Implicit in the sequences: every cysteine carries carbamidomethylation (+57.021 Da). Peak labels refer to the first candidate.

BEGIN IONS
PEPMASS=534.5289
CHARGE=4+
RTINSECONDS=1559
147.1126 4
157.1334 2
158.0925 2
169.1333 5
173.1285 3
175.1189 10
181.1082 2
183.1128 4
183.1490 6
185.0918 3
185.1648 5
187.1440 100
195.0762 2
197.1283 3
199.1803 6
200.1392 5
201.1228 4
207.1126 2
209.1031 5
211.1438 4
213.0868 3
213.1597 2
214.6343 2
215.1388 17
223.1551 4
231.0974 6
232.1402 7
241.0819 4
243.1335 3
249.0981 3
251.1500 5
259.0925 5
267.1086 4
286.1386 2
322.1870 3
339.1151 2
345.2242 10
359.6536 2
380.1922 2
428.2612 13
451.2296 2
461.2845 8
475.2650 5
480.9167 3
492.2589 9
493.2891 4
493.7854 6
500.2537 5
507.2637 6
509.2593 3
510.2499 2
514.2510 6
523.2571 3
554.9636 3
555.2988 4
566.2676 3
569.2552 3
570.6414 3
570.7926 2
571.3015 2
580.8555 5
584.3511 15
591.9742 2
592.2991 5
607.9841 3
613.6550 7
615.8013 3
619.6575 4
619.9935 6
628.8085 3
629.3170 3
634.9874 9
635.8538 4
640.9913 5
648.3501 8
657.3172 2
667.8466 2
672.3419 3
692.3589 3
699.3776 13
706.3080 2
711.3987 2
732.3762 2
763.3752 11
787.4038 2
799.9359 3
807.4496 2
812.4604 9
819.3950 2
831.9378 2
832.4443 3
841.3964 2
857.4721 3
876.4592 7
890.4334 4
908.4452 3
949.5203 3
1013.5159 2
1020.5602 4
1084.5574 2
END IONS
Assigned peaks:
ion	m/z
y1	175.1189
y2	232.1402
y3	345.2242
y4	492.2589
y6	648.3501
y7	763.3752
y8	876.4592
y9	1013.5159
y9^2	507.2637
y10	1084.5574
y12^2	667.8466
y13^2	732.3762
y15^2	831.9378
y15^3	554.9636
y17^3	640.9913
b2	215.1388
y1-NH3	158.0925
y4-CH4SO	428.2612
y6-CH4SO	584.3511
y7-CH4SO	699.3776
y8-CH4SO	812.4604
y9-CH4SO	949.5203
y9-CH4SO^2	475.2650
y10-CH4SO	1020.5602
y12-CH4SO^2	635.8538
y15-CH4SO^2	799.9359
b2-H2O	197.1283
a2	187.1440
internal-LDG	286.1386
internal-HLA	322.1870
internal-EHL	380.1922
internal-EHLA	451.2296
y15^3+i	555.2988
y15^2+i	832.4443
First choice: TLEEAKEHLAHLDGVM[+15.9949]IGR
Est. probability: 99%
Modified residues: oxidation on M16; Error: +1.1 ppm; Explained intensity: 55%; Species: Aliivibrio salmonicida; Neutral mass: 2134.086 Da

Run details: Sample organism: Aliivibrio salmonicida LFI1238. Sample details: strain: LFI1238; medium: minimal medium with 1% beta-chitin as sole carbon source; time: mid-exponential phase. Digestion of the proteins employed trypsin. Peptides were fragmented with HCD and the spectra were recorded on Q Exactive.